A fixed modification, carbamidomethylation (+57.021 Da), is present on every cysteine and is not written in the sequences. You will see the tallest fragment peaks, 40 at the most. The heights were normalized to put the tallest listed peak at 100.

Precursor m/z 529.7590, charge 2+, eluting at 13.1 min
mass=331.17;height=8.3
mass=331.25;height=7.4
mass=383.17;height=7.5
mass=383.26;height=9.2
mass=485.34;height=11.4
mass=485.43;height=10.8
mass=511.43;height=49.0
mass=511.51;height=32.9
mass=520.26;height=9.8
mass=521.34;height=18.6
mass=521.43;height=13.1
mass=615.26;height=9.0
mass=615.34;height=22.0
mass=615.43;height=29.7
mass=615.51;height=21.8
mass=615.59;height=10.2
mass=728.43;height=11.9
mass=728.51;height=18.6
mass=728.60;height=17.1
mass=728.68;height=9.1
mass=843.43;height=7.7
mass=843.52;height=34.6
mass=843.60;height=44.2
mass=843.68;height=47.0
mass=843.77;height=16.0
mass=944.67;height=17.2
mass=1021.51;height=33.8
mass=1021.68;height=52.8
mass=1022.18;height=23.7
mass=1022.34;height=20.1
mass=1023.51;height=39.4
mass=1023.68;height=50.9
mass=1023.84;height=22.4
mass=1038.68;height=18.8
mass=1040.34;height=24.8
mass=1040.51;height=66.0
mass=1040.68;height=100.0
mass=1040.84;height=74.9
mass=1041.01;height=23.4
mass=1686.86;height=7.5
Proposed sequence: NTDITETHK
Assignment confidence: strong, 90%
Alternative assignments: nothing close
Elemental formula: C43H71N13O18
Matched intensity: 11%
Backbone bonds with an ion: 4 of 8
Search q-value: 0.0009
Protein: Dihydrolipoamide acetyltransferase component of pyruvate dehydrogenase complex (pdhC, A0AAE2JT52)
Residues: 231-239
Precursor neutral mass: 1057.503 Da
Explained peaks:
| m/z | ion |
|---|---|
| 615.43 | y(5) |
| 728.51 | y(6) |
| 843.68 | y(7) |
| 944.67 | y(8) |
| 331.17 | b(3) |

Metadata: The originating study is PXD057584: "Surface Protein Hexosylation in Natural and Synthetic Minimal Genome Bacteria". Species in the dataset: Mycoplasmoides genitalium G37 and Mycoplasma mycoides subsp. capri str. GM12. Stationary-phase cells grown in SP4 with maltose, PBS-washed, osmotically lysed, membranes pelleted at 36,000 x g; Rapigest, reduction/alkylation, trypsin/Lys-C digest, C18 cleanup; nanoLC C18 on Orbitrap Velos Pro, top-18 CID DDA. Experimental condition: strain: JCVI-Syn3A; material: membrane-enriched cell fraction; genotype: synthetic minimal genome; medium: SP4 medium with 3 mg/mL maltose; time: stationary phase; extract: trypsin/Lys-C digest, C18 cleanup. enzyme=trypsin. Recorded on LTQ Orbitrap Velos Pro. Fragments were measured at unit resolution, so match them within 0.5 m/z.